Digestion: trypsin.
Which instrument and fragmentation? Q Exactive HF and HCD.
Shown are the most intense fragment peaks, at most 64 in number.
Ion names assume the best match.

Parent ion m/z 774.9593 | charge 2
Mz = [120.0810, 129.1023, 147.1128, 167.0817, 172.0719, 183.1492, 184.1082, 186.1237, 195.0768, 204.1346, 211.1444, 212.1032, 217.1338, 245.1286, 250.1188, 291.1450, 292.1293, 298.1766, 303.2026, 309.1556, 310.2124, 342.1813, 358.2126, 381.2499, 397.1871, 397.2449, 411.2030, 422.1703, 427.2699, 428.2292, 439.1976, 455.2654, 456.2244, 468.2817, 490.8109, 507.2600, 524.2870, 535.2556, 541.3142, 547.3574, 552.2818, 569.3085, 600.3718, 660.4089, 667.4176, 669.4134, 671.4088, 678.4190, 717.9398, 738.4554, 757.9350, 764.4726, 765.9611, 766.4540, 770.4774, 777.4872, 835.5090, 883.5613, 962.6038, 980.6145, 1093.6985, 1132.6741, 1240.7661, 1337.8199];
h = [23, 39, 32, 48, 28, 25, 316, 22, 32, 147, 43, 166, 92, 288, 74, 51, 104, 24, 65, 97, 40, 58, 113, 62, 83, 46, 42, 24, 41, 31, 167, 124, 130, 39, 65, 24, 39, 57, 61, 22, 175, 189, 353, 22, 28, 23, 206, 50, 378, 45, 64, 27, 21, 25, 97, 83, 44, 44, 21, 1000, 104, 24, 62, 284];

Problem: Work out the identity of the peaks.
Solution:
  120.0810 Imm-F
  129.1023 y1-H2O
  147.1128 y1
  183.1492 internal-LP-CO
  184.1082 a2
  186.1237 y2-H2O
  195.0768 b2-NH3
  204.1346 y2
  211.1444 internal-LP
  212.1032 b2
  217.1338 internal-PF-CO
  245.1286 internal-PF
  291.1450 b3-H2O
  292.1293 b3-NH3
  298.1766 internal-PSL
  303.2026 y3
  309.1556 b3
  310.2124 internal-PLV
  342.1813 internal-PPF
  358.2126 internal-PFL
  381.2499 internal-PLVA
  397.2449 internal-PSLV
  428.2292 a4
  439.1976 b4-NH3
  455.2654 internal-PPFL
  456.2244 b4
  490.8109 y10++
  541.3142 a5
  547.3574 y11++
  552.2818 b5-NH3
  569.3085 b5
  600.3718 y6
  660.4089 y13-H2O++
  667.4176 internal-PFLPLV
  669.4134 y13++
  671.4088 y7
  717.9398 y14++
  765.9611 p-H2O++
  766.4540 p-NH3++
  770.4774 y8
  883.5613 y9
  962.6038 y10-H2O
  980.6145 y10
  1093.6985 y11
  1240.7661 y12
  1337.8199 y13

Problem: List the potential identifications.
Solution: NPPFLPLVAPSLVGK, 99%

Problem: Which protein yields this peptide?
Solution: Glutamine-binding periplasmic protein/glutamine transport system permease protein (glnH/glnP, P73544), residues 269 to 283.